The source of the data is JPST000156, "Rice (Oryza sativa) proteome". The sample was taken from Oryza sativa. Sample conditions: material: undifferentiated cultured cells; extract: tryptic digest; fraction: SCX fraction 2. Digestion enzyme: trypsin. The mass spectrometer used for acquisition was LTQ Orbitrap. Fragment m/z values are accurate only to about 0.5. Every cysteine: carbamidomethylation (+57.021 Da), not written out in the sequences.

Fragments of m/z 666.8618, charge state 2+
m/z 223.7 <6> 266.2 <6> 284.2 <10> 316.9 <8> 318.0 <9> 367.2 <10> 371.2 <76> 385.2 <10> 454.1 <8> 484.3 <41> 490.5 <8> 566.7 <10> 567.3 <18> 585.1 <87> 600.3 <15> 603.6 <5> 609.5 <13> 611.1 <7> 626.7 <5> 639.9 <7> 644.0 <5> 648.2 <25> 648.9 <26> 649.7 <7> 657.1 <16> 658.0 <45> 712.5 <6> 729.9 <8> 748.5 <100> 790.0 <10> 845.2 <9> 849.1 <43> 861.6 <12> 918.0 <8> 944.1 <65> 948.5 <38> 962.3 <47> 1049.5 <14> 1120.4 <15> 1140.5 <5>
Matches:
1. DPATSLYTIPVR, very strong, 99%
Chemical formula: C60H97N15O19 | Calculated mass: 1331.7085 Da | Precursor mass error: +0.4 ppm | Intensity explained: 71% | Backbone bonds with an ion: 8 of 11 | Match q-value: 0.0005 | Precursor neutral mass: 1331.709 Da | Residues whose order the peaks leave open: Y7-T8, P10-R12
Ion assignments:
748.5 → y6
585.1 → y5 or b6
371.2 → y3
962.3 → b9
658.0 → precursor-H2O^2
849.1 → b8
484.3 → y4
948.5 → y8
567.3 → b6-H2O or y5-H2O
1120.4 → y10
600.3 → y11-H2O^2
1049.5 → y9
609.5 → y11^2
861.6 → y7
385.2 → b4
367.2 → b4-H2O
284.2 → b3
454.1 → b5-H2O
266.2 → b3-H2O
1140.5 → b11-H2O